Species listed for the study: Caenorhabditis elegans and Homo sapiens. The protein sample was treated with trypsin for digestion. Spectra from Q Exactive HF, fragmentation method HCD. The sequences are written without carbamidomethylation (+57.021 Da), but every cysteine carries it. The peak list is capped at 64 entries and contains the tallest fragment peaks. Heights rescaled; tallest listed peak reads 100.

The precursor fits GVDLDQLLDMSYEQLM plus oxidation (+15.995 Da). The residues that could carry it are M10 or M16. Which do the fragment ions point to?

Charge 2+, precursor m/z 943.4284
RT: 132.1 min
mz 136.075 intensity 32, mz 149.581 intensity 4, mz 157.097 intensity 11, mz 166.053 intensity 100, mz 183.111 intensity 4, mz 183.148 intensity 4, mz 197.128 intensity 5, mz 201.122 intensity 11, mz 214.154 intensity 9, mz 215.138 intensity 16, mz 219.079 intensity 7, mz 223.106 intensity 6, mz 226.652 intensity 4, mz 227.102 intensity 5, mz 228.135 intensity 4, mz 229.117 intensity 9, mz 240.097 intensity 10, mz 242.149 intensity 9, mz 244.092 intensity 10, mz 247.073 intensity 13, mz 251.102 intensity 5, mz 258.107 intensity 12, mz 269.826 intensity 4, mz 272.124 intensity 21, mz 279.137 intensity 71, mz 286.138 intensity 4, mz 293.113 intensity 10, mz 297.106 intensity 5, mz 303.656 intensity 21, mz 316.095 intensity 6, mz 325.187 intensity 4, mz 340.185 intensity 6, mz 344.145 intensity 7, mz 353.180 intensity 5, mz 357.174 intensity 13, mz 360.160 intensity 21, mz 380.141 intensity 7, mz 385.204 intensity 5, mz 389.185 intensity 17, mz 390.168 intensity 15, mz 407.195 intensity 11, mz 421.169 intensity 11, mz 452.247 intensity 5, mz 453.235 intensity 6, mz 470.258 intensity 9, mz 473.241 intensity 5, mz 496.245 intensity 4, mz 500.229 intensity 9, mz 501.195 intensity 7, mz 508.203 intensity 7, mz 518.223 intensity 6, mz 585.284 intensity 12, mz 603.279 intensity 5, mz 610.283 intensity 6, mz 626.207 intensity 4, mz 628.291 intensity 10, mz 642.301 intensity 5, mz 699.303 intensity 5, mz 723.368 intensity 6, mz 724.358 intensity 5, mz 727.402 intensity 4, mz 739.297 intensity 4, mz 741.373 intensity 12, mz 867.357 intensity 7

The ion evidence from y1 at 166.053, y2 at 279.137 and y3 at 407.195 matches a modified M16 and not a modification on M10. M16 is the modified position, so the peptide reads GVDLDQLLDMSYEQLM(+15.99).

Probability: 0.99
Labelled peaks: [(136.075, "imm(Y)"), (157.097, "b2"), (166.053, "y1"), (201.122, "int. DL-CO"), (214.154, "int. QL-CO"), (215.138, "y2-CH4SO"), (219.079, "int. MS"), (223.106, "int. SY-CO"), (229.117, "int. DL"), (240.097, "int. EQ-H2O"), (242.149, "int. QL"), (244.092, "int. DQ"), (247.073, "int. DM"), (251.102, "int. SY"), (258.107, "int. EQ"), (272.124, "b3"), (279.137, "y2"), (293.113, "int. YE"), (344.145, "int. DLD"), (357.174, "int. LDQ"), (360.160, "int. LDM"), (380.141, "int. SYE"), (385.204, "b4"), (389.185, "y3-H2O"), (390.168, "y3-NH3"), (407.195, "y3"), (421.169, "int. YEQ"), (470.258, "int. LDQL"), (473.241, "int. LLDM"), (500.229, "b5"), (508.203, "int. SYEQ"), (518.223, "y4-H2O"), (610.283, "b6-H2O"), (628.291, "b6"), (699.303, "y5"), (723.368, "b7-H2O"), (724.358, "b7-NH3"), (741.373, "b7")]